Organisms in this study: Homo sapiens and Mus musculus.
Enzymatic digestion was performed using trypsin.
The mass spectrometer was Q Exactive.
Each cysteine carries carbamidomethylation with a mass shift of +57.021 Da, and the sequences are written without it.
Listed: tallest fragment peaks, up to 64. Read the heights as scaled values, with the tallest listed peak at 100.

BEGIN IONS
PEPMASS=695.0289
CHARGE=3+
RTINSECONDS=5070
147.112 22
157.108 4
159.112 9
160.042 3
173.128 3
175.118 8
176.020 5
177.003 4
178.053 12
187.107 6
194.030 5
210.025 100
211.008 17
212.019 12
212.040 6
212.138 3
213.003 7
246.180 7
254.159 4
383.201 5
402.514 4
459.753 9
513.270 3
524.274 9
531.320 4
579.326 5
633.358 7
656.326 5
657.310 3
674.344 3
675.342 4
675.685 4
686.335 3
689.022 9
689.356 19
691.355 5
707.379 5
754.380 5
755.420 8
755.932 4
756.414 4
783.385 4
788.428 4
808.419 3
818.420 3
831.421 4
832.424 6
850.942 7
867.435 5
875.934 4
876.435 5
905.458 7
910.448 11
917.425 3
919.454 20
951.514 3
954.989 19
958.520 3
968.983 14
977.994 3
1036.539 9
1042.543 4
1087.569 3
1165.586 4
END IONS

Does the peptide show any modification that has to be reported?
None to report.

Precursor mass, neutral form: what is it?
That works out to 2082.065 Da: (m/z − 1.00728) × 3.

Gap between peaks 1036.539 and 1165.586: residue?
The separation is 129.047, consistent with glutamate (E) at residue mass 129.043.

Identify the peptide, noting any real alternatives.
RPEPVQTLDEARDGVSSVK - 99%

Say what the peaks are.
y1+ (147.112) | int. VS-CO (159.112) | int. VS (187.107) | y2+ (246.180) | b2+ (254.159) | b3+ (383.201) | y9++ (459.753) | y10++ (524.274) | b5+ (579.326) | y7-NH3+ (674.344) | precursor-H2O+++ (689.022) | precursor-NH3+++ (689.356) | y7+ (691.355) | b6+ (707.379) | b13++ (754.380) | b7+ (808.419) | b15++ (832.424) | y16++ (850.942) | b16-NH3++ (867.435) | b16++ (875.934) | b16++ isotope (876.435) | b17-H2O++ (910.448) | b17++ (919.454) | y18-H2O++ (954.989) | b18++ (968.983) | b9+ (1036.539) | b10+ (1165.586)

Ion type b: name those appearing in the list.
b2, b3, b5, b6, b7, b9, b10, b13, b15, b16, b17 and b18.

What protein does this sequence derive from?
WD repeat domain-containing protein 83 (WDR83, Q9BRX9, Homo sapiens), residues 142 to 160.

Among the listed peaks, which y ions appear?
y1, y2, y7, y9, y10 and y16.

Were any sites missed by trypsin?
The number of missed sites is 1: after R12.